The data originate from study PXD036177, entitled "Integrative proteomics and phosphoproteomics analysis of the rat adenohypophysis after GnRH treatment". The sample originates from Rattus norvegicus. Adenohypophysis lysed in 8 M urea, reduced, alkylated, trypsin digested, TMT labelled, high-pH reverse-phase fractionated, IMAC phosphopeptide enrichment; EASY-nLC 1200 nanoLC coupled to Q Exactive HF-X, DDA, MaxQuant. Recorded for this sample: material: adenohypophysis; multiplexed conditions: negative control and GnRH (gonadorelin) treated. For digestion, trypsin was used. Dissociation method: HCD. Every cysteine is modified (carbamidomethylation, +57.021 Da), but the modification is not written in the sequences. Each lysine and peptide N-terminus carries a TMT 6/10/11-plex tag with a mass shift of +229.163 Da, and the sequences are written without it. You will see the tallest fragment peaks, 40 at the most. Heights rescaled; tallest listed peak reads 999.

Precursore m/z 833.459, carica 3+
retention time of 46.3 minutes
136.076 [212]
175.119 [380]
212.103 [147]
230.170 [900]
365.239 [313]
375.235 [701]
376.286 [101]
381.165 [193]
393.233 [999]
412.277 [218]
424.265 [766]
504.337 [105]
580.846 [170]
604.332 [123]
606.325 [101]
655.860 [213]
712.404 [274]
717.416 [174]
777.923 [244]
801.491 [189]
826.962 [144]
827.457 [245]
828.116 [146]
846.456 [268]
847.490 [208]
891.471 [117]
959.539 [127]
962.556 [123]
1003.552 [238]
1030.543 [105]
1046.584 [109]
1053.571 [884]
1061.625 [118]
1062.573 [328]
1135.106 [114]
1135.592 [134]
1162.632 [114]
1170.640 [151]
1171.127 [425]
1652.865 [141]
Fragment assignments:
175.119: y1
375.235: y3
424.265: y5++
962.556: y6
1061.625: y7
580.846: y8++
826.962: y12++
891.471: y13++
1053.571: y16++
393.233: b1
604.332: b3
717.416: b4
846.456: b5
959.539: b6
1046.584: b7
1062.573: b14++
1162.632: b16++
365.239: a1
827.457: parent-H2O+++
212.103: PN internal
136.076: imm. Y
230.170: intact tag
What it could be:
- YPNIELSYEVVDKDSIR (prob. 99%)
Explained intensity: 69%
Bond coverage: 12 of 16
Neutral mass: 2497.355 Da